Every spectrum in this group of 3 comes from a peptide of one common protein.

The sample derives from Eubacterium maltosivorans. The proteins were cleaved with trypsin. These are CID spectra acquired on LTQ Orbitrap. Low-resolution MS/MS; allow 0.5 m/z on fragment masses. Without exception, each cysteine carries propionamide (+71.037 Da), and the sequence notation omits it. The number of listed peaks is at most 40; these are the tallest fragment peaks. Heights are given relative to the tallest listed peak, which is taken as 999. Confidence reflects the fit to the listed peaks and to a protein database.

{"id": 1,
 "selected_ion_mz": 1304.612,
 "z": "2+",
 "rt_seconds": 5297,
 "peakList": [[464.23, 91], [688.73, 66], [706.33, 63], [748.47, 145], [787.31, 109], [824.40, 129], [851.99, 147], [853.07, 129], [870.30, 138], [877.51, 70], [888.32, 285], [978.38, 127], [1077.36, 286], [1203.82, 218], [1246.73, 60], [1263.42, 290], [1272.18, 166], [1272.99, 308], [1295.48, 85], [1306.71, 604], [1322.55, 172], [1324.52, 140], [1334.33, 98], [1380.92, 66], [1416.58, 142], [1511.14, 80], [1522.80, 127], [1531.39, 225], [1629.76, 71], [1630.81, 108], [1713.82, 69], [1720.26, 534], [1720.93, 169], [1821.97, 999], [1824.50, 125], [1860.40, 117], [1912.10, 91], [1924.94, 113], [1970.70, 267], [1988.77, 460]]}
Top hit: SDNM(+15.99)PILTPTSTAADVTEGAPNSFR - near certain
Fragment annotation: y7 = 748.47, y8 = 877.51, y9 = 978.38, y10 = 1077.36, y12 = 1263.42, y13 = 1334.33, y15 = 1522.80, y17 = 1720.93, y18 = 1821.97, y23 2+ = 1203.82, b4 = 464.23, b7 = 787.31, b8 = 888.32, b14 = 1416.58, b15 = 1531.39, b16 = 1630.81, b20 = 1988.77, y17-H2O 2+ = 851.99, b8-H2O = 870.30, b17-H2O = 1713.82, b20-H2O = 1970.70, precursor-H2O 2+ = 1295.48

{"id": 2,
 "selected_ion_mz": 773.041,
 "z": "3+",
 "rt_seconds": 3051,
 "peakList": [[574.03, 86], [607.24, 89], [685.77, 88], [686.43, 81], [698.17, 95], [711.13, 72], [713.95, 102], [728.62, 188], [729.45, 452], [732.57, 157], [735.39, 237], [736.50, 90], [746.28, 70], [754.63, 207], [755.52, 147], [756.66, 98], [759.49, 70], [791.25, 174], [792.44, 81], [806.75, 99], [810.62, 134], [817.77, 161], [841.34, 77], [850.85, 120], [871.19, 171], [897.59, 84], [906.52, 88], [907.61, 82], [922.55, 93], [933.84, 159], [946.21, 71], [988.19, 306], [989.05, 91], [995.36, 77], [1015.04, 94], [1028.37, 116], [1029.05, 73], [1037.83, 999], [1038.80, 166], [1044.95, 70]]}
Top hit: VEVVSYDTKGDSTEAVNAYNR - near certain
Fragment annotation: y9 = 1037.83, y17 2+ = 946.21, y18 2+ = 995.36, y19 2+ = 1044.95, b15 2+ = 791.25, b16 2+ = 841.34, b19 2+ = 1015.04, y9 M+1 = 1038.80

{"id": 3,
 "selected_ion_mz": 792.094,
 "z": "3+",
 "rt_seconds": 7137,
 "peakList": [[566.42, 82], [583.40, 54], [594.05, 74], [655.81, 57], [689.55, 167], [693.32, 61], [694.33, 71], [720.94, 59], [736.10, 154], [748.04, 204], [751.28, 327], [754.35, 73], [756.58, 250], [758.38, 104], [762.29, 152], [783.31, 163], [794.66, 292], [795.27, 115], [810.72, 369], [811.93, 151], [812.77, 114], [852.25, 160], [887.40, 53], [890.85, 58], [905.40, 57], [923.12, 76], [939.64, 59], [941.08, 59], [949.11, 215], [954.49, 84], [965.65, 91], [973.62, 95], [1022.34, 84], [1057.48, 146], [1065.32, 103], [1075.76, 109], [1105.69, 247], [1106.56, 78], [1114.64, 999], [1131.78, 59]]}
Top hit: LRDQDGVVAIVGSVLTGESM(+15.99)AIK - near certain
Fragment annotation: y6 = 694.33, y7 = 751.28, y8 = 852.25, y9 = 965.65, b9 = 954.49, b13 2+ = 655.81, b15 2+ = 762.29, b18 2+ = 905.40, b19 2+ = 949.11, b20 2+ = 1022.34, b22 2+ = 1114.64, b22-H2O 2+ = 1105.69

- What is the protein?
  Amino acid-binding protein (CPZ25_019040, A0A4P9CEZ6).

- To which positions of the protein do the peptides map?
  VEVVSYDTKGDSTEAVNAYNR (77-97), LRDQDGVVAIVGSVLTGESMAIK (98-120), SDNMPILTPTSTAADVTEGAPNSFR (125-149).

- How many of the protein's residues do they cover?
  In residues: 69 of 388, or 18%.